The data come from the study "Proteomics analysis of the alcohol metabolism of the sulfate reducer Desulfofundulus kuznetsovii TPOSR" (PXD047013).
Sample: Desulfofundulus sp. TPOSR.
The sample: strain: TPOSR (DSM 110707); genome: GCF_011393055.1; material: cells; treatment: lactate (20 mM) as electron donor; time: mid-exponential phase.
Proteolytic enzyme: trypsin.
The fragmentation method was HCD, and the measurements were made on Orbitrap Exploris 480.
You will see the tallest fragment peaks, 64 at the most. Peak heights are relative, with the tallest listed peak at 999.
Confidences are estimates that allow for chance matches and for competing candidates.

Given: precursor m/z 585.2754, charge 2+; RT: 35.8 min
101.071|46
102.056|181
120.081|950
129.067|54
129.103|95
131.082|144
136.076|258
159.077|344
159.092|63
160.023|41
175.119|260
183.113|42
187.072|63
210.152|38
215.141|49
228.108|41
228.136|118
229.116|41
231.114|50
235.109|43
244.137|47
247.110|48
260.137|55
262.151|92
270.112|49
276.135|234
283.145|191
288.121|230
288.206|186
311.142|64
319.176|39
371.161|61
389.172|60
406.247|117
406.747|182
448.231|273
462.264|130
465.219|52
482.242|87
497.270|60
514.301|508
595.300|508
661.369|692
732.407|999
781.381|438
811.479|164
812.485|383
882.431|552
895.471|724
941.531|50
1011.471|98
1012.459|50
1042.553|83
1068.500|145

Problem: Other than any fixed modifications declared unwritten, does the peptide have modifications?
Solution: No modification to report.

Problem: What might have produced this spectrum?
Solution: {"TGETWFWSR": "99%"}

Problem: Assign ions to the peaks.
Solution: 175.119 [y1+], 262.151 [y2+], 448.231 [y3+], 595.300 [y4+], 781.381 [y5+], 882.431 [y6+], 1011.471 [y7+], 1068.500 [y8+], 159.077 [b2+], 288.121 [b3+], 389.172 [b4+], 270.112 [b3-H2O+], 371.161 [b4-H2O+], 131.082 [a2+], 187.072 [int. GE], 102.056 [imm E], 120.081 [imm F], 159.092 [imm W]

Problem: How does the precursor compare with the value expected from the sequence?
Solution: The deviation from the calculated m/z of 585.2724 is +5.2 ppm.

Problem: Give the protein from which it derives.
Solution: Histidine biosynthesis bifunctional protein HisIE (hisI, A0A1M6IUC1, Desulfofundulus thermosubterraneus), residues 45 to 53.